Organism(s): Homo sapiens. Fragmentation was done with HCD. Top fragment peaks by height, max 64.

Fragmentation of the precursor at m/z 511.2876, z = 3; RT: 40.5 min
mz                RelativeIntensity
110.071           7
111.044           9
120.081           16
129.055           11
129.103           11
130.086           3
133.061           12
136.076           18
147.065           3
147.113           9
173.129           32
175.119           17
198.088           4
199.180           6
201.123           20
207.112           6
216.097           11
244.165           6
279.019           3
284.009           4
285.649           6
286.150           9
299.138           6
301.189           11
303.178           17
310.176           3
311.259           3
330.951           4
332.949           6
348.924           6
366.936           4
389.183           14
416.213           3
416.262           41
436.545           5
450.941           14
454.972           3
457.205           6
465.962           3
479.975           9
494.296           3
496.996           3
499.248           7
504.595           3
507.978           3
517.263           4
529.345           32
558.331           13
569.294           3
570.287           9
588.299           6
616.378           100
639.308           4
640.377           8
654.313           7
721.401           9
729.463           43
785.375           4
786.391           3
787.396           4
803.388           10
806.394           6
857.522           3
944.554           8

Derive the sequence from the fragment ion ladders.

The 3+ precursor at m/z 511.2876 corresponds to a neutral mass of 1530.841 Da.

y series, read from the C-terminus, starting from water plus a proton (19.018):
y1 175.119: +156.101 = R
y2 303.178: +128.059 = Q
y3 416.262: +113.084 = L/I
y4 529.345: +113.083 = L/I
y5 616.378: +87.033 = S
y6 729.463: +113.085 = L/I
y7 857.522: +128.059 = Q
y8 944.554: +87.032 = S
Subtracting the last y ion from MH+: 587.29 = a gap, left open

b series, N-terminal residue first, counted from a proton (1.007):
b2 201.123: +200.116 = a mass that would fit L/I + S, or T + V
b4 416.213: +215.090 = a mass that would fit N + T, or Q + S
b5 517.263: +101.050 = T
b6 588.299: +71.036 = A
b8 803.388: +215.089 = a mass that would fit N + T, or Q + S

Together the steps give [200.116][215.090]TASQLSLLQR, with each open stretch written as its mass. Leu and Ile weigh the same, so both are written L.

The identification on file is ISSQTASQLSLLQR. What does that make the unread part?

200.116 = IS (calculated 200.116)
215.090 = SQ (calculated 215.091)
Peptide mass: 1530.837 Da (calculated).

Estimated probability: 99%
Ions assigned:
173.129,a2
175.119,y1
198.088,internal-SQ-H2O
201.123,b2
216.097,internal-SQ
286.150,y2-NH3
303.178,y2
416.213,b4
416.262,y3
499.248,b5-H2O
517.263,b5
529.345,y4
570.287,b6-H2O
588.299,b6
616.378,y5
729.463,y6
785.375,b8-H2O
803.388,b8
857.522,y7
944.554,y8